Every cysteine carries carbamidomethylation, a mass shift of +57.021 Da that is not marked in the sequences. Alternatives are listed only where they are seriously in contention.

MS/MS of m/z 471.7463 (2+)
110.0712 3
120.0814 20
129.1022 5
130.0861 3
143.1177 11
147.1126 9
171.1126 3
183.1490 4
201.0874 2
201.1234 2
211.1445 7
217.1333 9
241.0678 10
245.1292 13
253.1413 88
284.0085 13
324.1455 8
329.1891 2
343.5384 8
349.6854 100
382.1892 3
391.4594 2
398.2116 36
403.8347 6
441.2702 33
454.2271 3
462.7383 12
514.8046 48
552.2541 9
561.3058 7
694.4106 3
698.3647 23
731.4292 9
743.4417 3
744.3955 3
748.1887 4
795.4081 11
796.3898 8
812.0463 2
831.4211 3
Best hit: FPHWLDK [0.90]
Formula: C47H63N11O10
Precursor mass error: +2.2 ppm
Intensity explained: 51%
Cleavages seen: 4 of 6
Residues whose order the peaks leave open: W4-D6
Ion assignments: y1 (147.1126) | y4 (561.3058) | y5 (698.3647) | y5²⁺ (349.6854) | y6 (795.4081) | y6²⁺ (398.2116) | b2 (245.1292) | b3 (382.1892) | b6 (796.3898) | y1-H2O (129.1022) | y1-NH3 (130.0861) | a2 (217.1333) | parent-H2O²⁺ (462.7383) | int(HW) (324.1455) | int(HWLD) (552.2541) | immonium H (110.0712) | immonium F (120.0814)

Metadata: The sample analysed here came from Homo sapiens. The enzyme used for digestion was trypsin. Peptide fragmentation: HCD.